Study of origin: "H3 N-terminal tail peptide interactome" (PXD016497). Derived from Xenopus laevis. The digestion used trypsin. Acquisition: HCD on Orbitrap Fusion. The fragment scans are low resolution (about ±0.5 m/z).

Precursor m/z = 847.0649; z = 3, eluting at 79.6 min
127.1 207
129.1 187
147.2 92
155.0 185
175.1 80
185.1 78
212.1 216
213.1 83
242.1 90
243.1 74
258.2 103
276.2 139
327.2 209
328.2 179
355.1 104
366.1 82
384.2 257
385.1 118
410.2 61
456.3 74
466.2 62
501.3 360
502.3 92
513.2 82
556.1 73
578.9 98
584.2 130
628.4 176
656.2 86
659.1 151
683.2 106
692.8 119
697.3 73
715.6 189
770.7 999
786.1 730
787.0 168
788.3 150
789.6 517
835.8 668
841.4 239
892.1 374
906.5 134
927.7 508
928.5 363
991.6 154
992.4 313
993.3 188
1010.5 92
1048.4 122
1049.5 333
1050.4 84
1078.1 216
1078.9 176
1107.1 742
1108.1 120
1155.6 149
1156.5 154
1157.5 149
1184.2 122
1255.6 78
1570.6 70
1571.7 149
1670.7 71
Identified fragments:
mz,ion
147.2,y1 +K
276.2,y2 +E
501.3,y4 +PQ
788.3,y6 +WT
1156.5,y9 +PRD
1255.6,y10 +V
628.4,y10^2
1570.6,y13 +GEE
786.1,y13^2
835.8,y14^2 +V
892.1,y15^2 +L
927.7,y16^2 +A
992.4,y17^2 +E
1049.5,y18^2 +D
1078.1,y19^2 +G
770.7,y21^3 +PG
789.6,y22^3 +G
129.1,y1-H2O
258.2,y2-H2O
584.2,y5-H2O
456.3,y11-H2O^3
683.2,b14-H2O^2
841.4,precursor-H2O^3
502.3,y4 13C
Best match: [+42.0106]-MGPGGDEALVGEEVPRDWTPQEK
Assignment confidence: almost certain, 99%
Modifications: acetylation on the N-terminus | Monoisotopic mass: 2538.1697 Da | Precursor mass error: +1.3 ppm | Matched intensity: 53% | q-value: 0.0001